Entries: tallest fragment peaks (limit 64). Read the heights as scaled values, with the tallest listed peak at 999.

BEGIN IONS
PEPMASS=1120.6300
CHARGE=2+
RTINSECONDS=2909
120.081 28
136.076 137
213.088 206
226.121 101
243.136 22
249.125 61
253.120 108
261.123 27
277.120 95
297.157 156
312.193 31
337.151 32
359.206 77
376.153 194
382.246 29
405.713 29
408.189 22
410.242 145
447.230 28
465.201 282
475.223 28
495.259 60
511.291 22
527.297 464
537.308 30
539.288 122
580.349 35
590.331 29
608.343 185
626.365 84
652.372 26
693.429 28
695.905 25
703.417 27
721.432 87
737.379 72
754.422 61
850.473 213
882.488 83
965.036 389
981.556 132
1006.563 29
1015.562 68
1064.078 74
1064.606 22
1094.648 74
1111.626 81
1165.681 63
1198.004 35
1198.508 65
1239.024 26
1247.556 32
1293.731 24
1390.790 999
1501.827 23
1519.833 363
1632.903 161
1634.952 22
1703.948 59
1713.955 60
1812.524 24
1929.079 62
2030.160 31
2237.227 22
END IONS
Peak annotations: y3+ (359.206); y5+ (527.297); y6+ (626.365); y7+ (754.422); y8+ (882.488); y9+ (981.556); y10+ (1094.648); y11+ (1165.681); y12+ (1293.731); y13+ (1390.790); y13++ (695.905); y14+ (1519.833); y15+ (1632.903); y16+ (1703.948); y18+ (1929.079); y18++ (965.036); y19++ (1015.562); y20++ (1064.078); b3+ (312.193); b5+ (537.308); b6+ (608.343); b7+ (721.432); b8+ (850.473); b16+ (1713.955); y14-H2O+ (1501.827); y19-H2O++ (1006.563); b6-H2O+ (590.331); b7-H2O+ (703.417); a6+ (580.349); a7+ (693.429); p-H2O++ (1111.626); internal PQ (226.121); internal IE (243.136); internal PQA (297.157); internal PQAI (410.242); internal PTPQA (495.259); internal PQAIE (539.288)
Peptide: LPTPQAIEPQAIVQQVPAPSR (firm, 99%)
Modifications: none; Monoisotopic mass: 2239.2325 Da; Intensity explained: 73%; Bonds covered: 16 of 20; Protein: Sorting nexin-8 (SNX8, Q9Y5X2); Residues: 33-53; Residues whose order the peaks leave open: P4-Q5, P17-A18, P19-R21

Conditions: Sample organism: Homo sapiens. Fragmentation = HCD.